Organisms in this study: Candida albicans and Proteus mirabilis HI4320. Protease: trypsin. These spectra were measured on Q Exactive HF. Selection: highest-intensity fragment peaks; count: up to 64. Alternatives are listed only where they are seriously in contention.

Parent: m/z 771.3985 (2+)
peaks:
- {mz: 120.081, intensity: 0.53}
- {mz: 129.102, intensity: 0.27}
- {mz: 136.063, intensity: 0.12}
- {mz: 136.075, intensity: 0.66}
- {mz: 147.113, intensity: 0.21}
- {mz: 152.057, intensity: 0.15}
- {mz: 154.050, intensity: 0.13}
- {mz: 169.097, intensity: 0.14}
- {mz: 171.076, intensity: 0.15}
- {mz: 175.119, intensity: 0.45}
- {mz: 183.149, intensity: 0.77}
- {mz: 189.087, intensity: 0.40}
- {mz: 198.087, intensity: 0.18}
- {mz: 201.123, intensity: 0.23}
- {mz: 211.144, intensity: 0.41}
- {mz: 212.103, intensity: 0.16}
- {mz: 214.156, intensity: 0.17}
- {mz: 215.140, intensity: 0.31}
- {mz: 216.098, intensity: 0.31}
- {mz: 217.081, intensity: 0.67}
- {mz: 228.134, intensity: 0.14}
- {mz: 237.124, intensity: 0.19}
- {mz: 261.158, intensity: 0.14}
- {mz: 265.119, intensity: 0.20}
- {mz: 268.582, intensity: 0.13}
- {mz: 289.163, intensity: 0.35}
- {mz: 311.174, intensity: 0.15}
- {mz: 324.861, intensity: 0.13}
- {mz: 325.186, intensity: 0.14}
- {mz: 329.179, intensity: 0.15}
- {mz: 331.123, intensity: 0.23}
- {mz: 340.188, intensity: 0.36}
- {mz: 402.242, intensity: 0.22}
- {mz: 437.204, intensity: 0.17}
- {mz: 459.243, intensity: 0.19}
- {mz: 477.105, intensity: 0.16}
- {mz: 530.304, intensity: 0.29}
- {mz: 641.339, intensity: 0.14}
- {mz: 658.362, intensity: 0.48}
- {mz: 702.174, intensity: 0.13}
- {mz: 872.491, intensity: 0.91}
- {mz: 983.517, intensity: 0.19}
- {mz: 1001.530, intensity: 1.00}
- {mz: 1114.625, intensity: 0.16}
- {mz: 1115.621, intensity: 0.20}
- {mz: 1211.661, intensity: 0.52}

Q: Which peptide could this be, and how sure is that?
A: SENPLETLQQINR (very strong, 99%)

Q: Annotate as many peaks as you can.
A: 1001.530 = y8; 872.491 = y7; 183.149 = int. PL-CO; 217.081 = b2; 1211.661 = y10; 658.362 = y5; 175.119 = y1; 211.144 = int. PL; 189.087 = a2; 340.188 = int. PLE; 289.163 = y2; 215.140 = int. TL; 530.304 = y4; 331.123 = b3; 402.242 = y3; 1115.621 = y9 M+1; 983.517 = y8-H2O; 1114.625 = y9; 212.103 = int. NP; 228.134 = int. IN; 325.186 = int. NPL; 641.339 = y5-NH3

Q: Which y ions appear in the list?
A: y1, y2, y3, y4, y5, y7, y8, y9 and y10.

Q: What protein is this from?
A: Orotidine 5'-phosphate decarboxylase (pyrF, B4EW04, Proteus mirabilis), residues 227 to 239.

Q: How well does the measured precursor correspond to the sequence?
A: The calculated value is m/z 771.3995, and the resulting error is -1.4 ppm.